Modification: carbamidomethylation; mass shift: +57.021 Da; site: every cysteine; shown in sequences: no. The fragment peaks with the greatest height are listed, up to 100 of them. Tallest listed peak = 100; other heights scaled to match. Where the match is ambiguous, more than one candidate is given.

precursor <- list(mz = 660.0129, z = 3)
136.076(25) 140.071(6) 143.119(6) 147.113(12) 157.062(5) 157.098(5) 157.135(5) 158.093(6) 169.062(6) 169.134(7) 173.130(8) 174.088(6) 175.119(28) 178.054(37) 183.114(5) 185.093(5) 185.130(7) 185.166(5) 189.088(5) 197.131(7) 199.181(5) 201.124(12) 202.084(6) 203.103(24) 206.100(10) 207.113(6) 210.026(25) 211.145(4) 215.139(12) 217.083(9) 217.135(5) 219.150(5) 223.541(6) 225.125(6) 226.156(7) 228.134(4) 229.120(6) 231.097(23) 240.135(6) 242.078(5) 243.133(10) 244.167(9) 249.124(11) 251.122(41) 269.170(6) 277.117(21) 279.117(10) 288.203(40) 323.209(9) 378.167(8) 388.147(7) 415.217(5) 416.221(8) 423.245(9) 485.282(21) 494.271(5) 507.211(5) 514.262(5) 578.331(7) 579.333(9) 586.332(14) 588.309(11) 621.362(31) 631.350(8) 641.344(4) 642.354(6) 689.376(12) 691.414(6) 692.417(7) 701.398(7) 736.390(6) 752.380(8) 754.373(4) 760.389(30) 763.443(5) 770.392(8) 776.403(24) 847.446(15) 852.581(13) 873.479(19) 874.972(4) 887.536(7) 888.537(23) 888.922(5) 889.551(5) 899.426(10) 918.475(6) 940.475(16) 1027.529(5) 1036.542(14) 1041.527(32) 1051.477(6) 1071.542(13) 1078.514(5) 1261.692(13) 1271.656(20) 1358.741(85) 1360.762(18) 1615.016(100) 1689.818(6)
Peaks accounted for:
  136.076 Imm-Y
  158.093 y1-NH3
  175.119 y1
  203.103 a2
  231.097 b2
  288.203 y2
  323.209 internal PPK
  378.167 b3
  507.211 b4
  588.309 y5
  631.350 y11²⁺
  760.389 y7
  873.479 y8
  1036.542 y9
  1261.692 y11
  1358.741 y12
What it could be:
1. TEFELPPKYITAANDLR (prob. 99%)
Formula: C90H140N22O28 | Intensity explained: 28% | Cleavages seen: 11 of 16 | From protein: Low specificity L-threonine aldolase (GLY1, P37303) | Protein positions: 2-18 | Observed mass: 1977.017 Da | Residues the ladder does not order: T1-E2, P7-K8, T11-A12, A13-D15

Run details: Organisms in this study: Chlamydomonas reinhardtii and Saccharomyces cerevisiae. The study asks how the ER membrane protein Ema19 affects the fate of mitochondrial precursor proteins that fail to be imported in yeast. The protease used was trypsin. MS/MS acquired on Q Exactive HF. Processing: isotope clusters collapsed and converted to charge 1; other peaks left as measured.